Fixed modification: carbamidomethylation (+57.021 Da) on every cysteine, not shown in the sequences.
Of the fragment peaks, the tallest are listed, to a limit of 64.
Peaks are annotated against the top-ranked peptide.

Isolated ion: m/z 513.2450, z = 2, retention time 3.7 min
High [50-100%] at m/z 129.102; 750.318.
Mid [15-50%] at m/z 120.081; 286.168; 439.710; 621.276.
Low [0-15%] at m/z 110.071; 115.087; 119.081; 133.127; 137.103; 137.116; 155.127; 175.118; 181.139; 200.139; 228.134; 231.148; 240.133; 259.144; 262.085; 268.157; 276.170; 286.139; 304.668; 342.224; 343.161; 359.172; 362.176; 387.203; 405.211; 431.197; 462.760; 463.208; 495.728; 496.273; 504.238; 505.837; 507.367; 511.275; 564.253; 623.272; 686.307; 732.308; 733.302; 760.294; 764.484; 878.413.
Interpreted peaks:
mz,ion
750.318,y(6)
621.276,y(5)
439.710,y(7)^2
120.081,F immonium
276.170,b(2)
405.211,b(3)
732.308,y(6)-18
431.197,y(7)-17^2
175.118,y(1)
564.253,y(4)
259.144,b(2)-17
878.413,y(7)
504.238,precursor-18^2
463.208,y(3)
387.203,b(3)-18
262.085,internal TC
Suggested sequence: FKEGTCQR
P(correct): 0.99
Also possible: none
Chemical formula: C42H68N14O14S | Error: -0.6 ppm | Explained intensity: 52% | Cleavages seen: 6 of 7 | Protein's organism: Homo sapiens | Precursor neutral mass: 1024.475 Da | Residues whose order the peaks leave open: C6-Q7

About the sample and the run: Sample from Homo sapiens. The sample: extract: whole proteome; method: triplex SILAC (light/medium/heavy), basic reversed-phase fractionation, Q Exactive; silac mix: light lenalidomide 1 uM, medium lenalidomide 10 uM, heavy DMSO; fraction: 08. Digestion of the proteins employed trypsin. Tandem mass spectra were obtained by HCD.